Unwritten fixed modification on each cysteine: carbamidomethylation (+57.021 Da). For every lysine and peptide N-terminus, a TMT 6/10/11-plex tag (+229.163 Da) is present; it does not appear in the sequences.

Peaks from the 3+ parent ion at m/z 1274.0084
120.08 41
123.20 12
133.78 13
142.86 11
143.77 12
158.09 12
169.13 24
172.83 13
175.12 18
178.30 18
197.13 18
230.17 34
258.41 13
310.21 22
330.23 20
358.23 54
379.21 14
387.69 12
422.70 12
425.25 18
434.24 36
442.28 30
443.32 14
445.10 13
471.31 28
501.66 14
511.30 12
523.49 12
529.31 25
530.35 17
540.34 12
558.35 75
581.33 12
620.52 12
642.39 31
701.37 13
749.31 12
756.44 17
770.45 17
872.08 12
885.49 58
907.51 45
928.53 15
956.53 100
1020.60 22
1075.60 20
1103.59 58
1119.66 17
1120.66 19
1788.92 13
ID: QLSPTEAFPVLVGDMDNSGSLNAQVIHQLSPGLR (prob. 90%)
Modified residues: only the fixed ones
Theoretical neutral mass: 3818.9828 Da
Precursor mass error: +5.4 ppm
Share of listed intensity explained: 79%
Cleavages seen: 15 of 33
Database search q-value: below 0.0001
Taxon: Mus musculus
Neutral mass: 3819.003 Da
Peak identities:
120.08 Imm-F
158.09 y1-NH3
169.13 int(PV-CO)
175.12 y1
197.13 int(PV)
230.17 whole tag
310.21 int(PVL)
330.23 a1
358.23 b1
379.21 int(IHQ)
425.25 y4-NH3
442.28 y4
443.32 a2
471.31 b2
511.30 y5-H2O
529.31 y5
530.35 a3
540.34 b3-H2O
558.35 b3
581.33 int(PVLVGD)
642.39 y6
756.44 b5
770.45 y7
885.49 b6
907.51 y8
928.53 a7
956.53 b7
1020.60 y9
1075.60 a8
1103.59 b8
1119.66 y10
1120.66 y10 iso1

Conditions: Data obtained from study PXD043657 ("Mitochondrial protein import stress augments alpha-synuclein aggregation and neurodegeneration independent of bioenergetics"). Material from Mus musculus was analysed. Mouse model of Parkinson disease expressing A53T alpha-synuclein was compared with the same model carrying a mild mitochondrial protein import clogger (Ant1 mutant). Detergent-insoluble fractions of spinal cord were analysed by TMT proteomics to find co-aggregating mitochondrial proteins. Proteins were subjected to digestion with trypsin. The mass spectrometer was Orbitrap Fusion Lumos.